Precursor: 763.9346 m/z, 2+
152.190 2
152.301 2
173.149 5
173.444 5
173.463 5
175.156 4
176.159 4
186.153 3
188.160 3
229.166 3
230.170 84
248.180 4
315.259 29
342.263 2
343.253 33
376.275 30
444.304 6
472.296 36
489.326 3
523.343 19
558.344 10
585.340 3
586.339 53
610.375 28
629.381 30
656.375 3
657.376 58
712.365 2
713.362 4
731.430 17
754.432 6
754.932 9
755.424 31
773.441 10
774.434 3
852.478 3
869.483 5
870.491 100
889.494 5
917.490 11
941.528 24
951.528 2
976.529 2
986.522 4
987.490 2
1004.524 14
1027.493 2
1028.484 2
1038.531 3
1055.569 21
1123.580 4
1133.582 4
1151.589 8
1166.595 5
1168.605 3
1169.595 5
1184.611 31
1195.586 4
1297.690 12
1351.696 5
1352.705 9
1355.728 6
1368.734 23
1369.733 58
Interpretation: (+229.16)-IENAPYSFK(+229.16)
ID confidence: high
Modified residues: a TMT 6/10/11-plex tag on the N-terminus and a TMT 6/10/11-plex tag on K9
Chemical formula: C66[13C]8H113N13[15N]2O19
Calculated monoisotopic mass: 1525.8546 Da
Error: +0.0 ppm
Explained intensity: 76%
Bond coverage: 8 of 8
Precursor neutral mass: 1525.855 Da
Order not shown by the fragments: none
Annotation:
y1 376.275
y2 523.343
y3 610.375
y4 773.441
y5 870.491
y6 941.528
y7 1055.569
y8 1184.611
b1 343.253
b2 472.296
b3 586.339
b4 657.376
b5 754.432
b6 917.490
b7 1004.524
b8 1151.589
y5-H2O 852.478
y8-H2O 1166.595
b7-H2O 986.522
b7-NH3 987.490
b8-H2O 1133.582
a1 315.259
a2 444.304
a3 558.344
a4 629.381
a6 889.494
a7 976.529
p-H2O++ 754.932
p-NH3++ 755.424
whole tag 230.170

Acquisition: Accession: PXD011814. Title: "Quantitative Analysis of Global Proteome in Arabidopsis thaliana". The specimen is from Arabidopsis thaliana. Sample conditions: material: seedling. Proteolysis was carried out with trypsin. Instrument and fragmentation method: Q Exactive, HCD.